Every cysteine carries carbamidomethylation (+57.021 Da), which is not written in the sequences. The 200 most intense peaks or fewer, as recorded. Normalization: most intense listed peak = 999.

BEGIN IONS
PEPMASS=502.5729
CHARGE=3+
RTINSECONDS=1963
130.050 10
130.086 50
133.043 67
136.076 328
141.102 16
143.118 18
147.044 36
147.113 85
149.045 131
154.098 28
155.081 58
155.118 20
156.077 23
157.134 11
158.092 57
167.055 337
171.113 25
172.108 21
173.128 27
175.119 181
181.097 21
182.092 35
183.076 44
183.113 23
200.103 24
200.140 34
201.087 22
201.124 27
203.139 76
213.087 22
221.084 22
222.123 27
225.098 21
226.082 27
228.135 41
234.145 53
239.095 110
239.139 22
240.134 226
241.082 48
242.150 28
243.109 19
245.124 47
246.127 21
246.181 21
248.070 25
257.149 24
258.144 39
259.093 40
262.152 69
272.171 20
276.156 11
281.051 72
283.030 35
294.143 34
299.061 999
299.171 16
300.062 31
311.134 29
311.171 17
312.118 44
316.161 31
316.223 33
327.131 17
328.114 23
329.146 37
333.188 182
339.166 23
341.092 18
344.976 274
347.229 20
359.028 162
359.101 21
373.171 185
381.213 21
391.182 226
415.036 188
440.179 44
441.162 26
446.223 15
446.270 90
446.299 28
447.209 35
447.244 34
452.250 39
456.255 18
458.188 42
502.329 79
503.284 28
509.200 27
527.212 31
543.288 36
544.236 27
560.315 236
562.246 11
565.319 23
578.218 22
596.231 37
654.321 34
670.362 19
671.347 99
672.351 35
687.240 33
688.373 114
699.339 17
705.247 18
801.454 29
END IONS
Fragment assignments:
175.119	y1
262.152	y2
333.188	y3
446.270	y4
560.315	y5
688.373	y6
801.454	y7
200.103	b2
329.146	b3
458.188	b4
705.247	b6
158.092	y1-17
245.124	y2-17
316.161	y3-17
543.288	y5-17
670.362	y6-18
671.347	y6-17
182.092	b2-18
183.076	b2-17
311.134	b3-18
312.118	b3-17
440.179	b4-18
441.162	b4-17
527.212	b5-18
687.240	b6-18
172.108	a2
299.171	int. NLA
133.043	Imm-C(cam)
672.351	y6-17 M+1
Likeliest peptide: QAEESCLQNLASR - almost certain, 99%
Elemental formula: C59H100N20O24S | Explained intensity: 25% | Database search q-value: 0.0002 | Taxon: Equus caballus | Observed mass: 1504.697 Da | Order taken from the database: Q1-A2, S5-C6

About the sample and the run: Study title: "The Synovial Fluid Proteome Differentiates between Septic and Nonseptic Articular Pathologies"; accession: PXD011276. The sample under study is from Equus caballus. The sample: material: synovial fluid; health: osteochondrosis; extract: ProteoMiner low-abundance protein enrichment, on-bead tryptic digest. The protease used was trypsin. Instrument of acquisition: Q Exactive.